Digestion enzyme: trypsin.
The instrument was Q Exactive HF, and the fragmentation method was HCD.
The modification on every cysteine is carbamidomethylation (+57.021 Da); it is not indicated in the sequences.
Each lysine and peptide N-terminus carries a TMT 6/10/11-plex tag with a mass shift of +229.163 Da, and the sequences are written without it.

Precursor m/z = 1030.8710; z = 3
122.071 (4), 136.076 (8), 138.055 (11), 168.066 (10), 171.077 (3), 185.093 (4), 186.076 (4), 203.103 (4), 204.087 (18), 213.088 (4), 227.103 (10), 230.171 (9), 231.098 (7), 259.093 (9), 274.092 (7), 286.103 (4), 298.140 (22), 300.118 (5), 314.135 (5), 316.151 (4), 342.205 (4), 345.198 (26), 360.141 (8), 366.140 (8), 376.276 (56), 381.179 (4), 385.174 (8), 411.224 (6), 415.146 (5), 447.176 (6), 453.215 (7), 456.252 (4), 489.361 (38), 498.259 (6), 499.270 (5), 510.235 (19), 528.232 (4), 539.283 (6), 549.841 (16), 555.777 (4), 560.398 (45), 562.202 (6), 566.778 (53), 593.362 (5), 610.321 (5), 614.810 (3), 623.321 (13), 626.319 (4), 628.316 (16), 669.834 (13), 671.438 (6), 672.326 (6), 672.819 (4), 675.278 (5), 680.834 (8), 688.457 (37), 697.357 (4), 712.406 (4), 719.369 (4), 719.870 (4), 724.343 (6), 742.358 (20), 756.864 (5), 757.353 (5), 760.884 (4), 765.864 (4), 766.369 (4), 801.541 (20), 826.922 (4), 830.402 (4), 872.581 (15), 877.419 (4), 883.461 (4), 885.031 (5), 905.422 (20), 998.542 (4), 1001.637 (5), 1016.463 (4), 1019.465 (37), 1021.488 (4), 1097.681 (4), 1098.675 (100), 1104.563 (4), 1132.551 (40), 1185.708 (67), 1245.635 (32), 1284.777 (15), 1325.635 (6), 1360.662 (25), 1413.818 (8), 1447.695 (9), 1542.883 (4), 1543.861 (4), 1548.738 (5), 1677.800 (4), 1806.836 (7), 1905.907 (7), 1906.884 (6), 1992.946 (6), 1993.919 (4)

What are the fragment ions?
[(376.276, "y1"), (489.361, "y2"), (560.398, "y3"), (688.457, "y4"), (801.541, "y5"), (872.581, "y6"), (1098.675, "y8"), (549.841, "y8(2+)"), (1185.708, "y9"), (593.362, "y9(2+)"), (1284.777, "y10"), (1413.818, "y11"), (345.198, "b1"), (499.270, "b3"), (628.316, "b4"), (742.358, "b5"), (905.422, "b6"), (1019.465, "b7"), (1132.551, "b8"), (1245.635, "b9"), (1360.662, "b10"), (1447.695, "b11"), (1548.738, "b12"), (1677.800, "b13"), (1806.836, "b14"), (1905.907, "b15"), (1992.946, "b16"), (724.343, "b5-H2O"), (185.093, "int. SP"), (203.103, "int. TE-CO"), (213.088, "int. TE-H2O"), (227.103, "int. PE"), (231.098, "int. TE"), (259.093, "int. EE"), (298.140, "int. PEA"), (314.135, "int. SPE"), (316.151, "int. LDS"), (342.205, "int. LLD"), (360.141, "int. TEE"), (385.174, "int. SPEA"), (411.224, "int. PEAL"), (447.176, "int. STEE"), (539.283, "int. PEALQ"), (610.321, "int. PEALQA"), (675.278, "int. PGENYN"), (136.076, "immonium Y"), (230.171, "intact tag")]

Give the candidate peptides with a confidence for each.
- DPGENYNLLDSTEEVSPEALQALK, 99%

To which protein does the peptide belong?
Arylsulfatase A (Arsa, F7FF93), residues 434 to 457.

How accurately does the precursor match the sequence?
Using the theoretical m/z of 1030.8676, one obtains an error of +3.3 ppm.

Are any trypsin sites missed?
None present.